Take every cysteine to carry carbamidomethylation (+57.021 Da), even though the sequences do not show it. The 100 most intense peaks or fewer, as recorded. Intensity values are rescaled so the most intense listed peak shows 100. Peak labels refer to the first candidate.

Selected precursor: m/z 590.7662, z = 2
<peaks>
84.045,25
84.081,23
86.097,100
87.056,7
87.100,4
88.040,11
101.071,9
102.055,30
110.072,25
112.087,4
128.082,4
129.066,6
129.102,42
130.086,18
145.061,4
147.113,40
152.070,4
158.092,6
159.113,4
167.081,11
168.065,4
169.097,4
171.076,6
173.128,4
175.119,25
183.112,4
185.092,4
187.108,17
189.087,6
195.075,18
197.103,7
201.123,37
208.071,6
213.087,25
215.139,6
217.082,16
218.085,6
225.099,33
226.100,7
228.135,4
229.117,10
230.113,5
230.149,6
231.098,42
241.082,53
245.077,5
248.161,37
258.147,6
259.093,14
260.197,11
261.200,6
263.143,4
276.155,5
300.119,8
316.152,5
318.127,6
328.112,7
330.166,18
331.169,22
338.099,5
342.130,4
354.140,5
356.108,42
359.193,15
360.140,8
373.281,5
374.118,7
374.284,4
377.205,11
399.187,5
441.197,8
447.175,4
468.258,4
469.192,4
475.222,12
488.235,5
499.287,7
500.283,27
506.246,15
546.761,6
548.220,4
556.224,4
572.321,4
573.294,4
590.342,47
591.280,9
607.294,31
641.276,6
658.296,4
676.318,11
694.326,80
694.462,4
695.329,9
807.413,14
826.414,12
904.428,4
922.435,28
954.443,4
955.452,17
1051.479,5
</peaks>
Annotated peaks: immonium E-H2O = 84.045 | immonium K-NH3 = 84.081 | immonium L/I = 86.097 | immonium L/I M+1 = 87.100 | immonium D = 88.040 | a1 = 102.055 | y1-H2O = 129.102 | y1-NH3 = 130.086 | y1 = 147.113 | int(ST-H2O) = 171.076 | int(LS-CO) = 173.128 | int(LS-H2O) = 183.112 | int(ST) = 189.087 | int(LS) = 201.123 | int(ED-CO) = 217.082 | int(DL) = 229.117 | y2-H2O = 230.149 | a2 = 231.098 | b2-H2O = 241.082 | int(ED) = 245.077 | y2 = 248.161 | b2 = 259.093 | int(STE-H2O) = 300.119 | int(DLS) = 316.152 | int(STE) = 318.127 | int(TEE-H2O) = 342.130 | b3-H2O = 356.108 | y3-H2O = 359.193 | int(TEE) = 360.140 | b3 = 374.118 | y3 = 377.205 | int(STEE) = 447.175 | b4-H2O = 469.192 | y4-H2O = 488.235 | y4 = 506.246 | b5-H2O = 556.224 | y5 = 607.294 | y6-H2O = 676.318 | y6 = 694.326 | y6 M+1 = 695.329 | y7 = 807.413 | y8-H2O = 904.428 | y8 = 922.435 | y9 = 1051.479
Matches: {"EEDLSTEETK": "99%"}
Modified residues: none
Elemental formula: C47H77N11O24
Calculated monoisotopic mass: 1179.5143 Da
Error: +3.0 ppm
Bond coverage: 9 of 9
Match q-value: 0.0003
Residues the ladder does not order: none

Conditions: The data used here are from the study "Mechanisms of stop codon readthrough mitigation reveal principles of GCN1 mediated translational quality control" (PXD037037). Species listed for the study: Caenorhabditis elegans and Homo sapiens. Peptides were generated by digestion with trypsin. MS instrument: Q Exactive HF | fragmentation: HCD.